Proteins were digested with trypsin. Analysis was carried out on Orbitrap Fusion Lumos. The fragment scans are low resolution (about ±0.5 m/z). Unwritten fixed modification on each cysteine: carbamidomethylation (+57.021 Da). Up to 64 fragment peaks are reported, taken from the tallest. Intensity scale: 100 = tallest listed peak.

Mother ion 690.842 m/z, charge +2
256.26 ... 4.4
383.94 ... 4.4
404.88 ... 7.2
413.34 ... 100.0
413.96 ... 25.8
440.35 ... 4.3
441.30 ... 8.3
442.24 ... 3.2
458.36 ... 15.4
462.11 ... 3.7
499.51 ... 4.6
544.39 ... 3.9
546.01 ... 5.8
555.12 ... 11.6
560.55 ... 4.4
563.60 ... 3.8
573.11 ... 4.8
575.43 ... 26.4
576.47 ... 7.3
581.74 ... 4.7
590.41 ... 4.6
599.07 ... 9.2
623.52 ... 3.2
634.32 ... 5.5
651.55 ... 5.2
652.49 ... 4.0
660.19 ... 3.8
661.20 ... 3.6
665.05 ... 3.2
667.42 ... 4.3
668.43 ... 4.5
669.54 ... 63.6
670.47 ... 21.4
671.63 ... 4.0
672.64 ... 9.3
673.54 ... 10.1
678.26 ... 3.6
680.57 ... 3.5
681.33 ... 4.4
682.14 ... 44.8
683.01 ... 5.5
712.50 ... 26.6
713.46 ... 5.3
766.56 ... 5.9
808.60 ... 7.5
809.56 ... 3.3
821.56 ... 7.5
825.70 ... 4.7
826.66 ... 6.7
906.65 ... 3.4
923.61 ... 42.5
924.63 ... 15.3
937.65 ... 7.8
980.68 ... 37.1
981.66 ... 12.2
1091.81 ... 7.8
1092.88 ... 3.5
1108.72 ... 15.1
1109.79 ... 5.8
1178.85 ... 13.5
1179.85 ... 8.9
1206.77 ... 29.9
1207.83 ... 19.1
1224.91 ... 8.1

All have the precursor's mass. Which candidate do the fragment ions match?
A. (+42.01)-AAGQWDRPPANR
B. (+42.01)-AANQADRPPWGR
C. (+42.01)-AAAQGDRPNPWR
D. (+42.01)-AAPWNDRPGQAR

It is C, (+42.01)-AAAQGDRPNPWR.

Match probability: 0.99
Fragment annotation:
458.36 → y3
669.54 → y5
825.70 → y6
499.51 → y8++
563.60 → y9++
599.07 → y10++
256.26 → b3
441.30 → b5
712.50 → b7
809.56 → b8
923.61 → b9
1206.77 → b11
440.35 → y3-H2O
651.55 → y5-H2O
808.60 → y6-NH3
980.68 → y8-NH3
1108.72 → y9-NH3
906.65 → b9-NH3
413.34 → y6++ or a5
682.14 → precursor-H2O++
442.24 → b5 isotope
670.47 → y5 isotope
713.46 → b7 isotope
924.63 → b9 isotope
981.66 → y8-NH3 isotope
1109.79 → y9-NH3 isotope
1207.83 → b11 isotope